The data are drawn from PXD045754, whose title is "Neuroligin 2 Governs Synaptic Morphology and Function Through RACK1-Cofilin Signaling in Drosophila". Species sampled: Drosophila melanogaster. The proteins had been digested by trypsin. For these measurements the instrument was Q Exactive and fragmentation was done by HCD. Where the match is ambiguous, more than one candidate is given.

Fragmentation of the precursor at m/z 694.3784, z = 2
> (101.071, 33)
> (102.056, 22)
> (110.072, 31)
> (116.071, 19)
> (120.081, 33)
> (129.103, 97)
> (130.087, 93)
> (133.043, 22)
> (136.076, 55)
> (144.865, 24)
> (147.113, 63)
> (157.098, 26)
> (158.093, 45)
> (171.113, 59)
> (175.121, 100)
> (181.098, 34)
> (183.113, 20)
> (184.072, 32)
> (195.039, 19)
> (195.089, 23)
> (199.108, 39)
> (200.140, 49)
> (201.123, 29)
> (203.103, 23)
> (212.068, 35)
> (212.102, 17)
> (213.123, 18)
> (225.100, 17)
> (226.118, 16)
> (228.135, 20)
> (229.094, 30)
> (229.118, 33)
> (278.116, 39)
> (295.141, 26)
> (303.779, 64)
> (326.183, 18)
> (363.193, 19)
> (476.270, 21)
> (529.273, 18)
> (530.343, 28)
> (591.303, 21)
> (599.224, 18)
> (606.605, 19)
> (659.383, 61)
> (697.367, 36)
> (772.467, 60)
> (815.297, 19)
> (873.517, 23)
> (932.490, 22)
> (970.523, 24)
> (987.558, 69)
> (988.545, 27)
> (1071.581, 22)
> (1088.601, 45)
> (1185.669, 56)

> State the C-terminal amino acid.
Arginine, written R.

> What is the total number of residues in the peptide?
Number of residues: 12.

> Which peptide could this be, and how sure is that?
TTPTNTLELNKR
Confidence in the match: 99%
Alternatives: -

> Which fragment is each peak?
m/z 175.121: y(1)
m/z 987.558: y(8)
m/z 659.383: y(5)
m/z 772.467: y(6)
m/z 1185.669: y(10)
m/z 1088.601: y(9)
m/z 158.093: y(1)-NH3
m/z 530.343: y(4)
m/z 970.523: y(8)-NH3
m/z 203.103: b(2)
m/z 873.517: y(7)
m/z 102.056: Imm-E
m/z 1071.581: y(9)-NH3

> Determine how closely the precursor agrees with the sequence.
Calculated m/z 694.3806 implies an error of -3.2 ppm.

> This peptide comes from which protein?
LD44914p (Dmel\CG1635, Q95TK5), residues 287 to 298.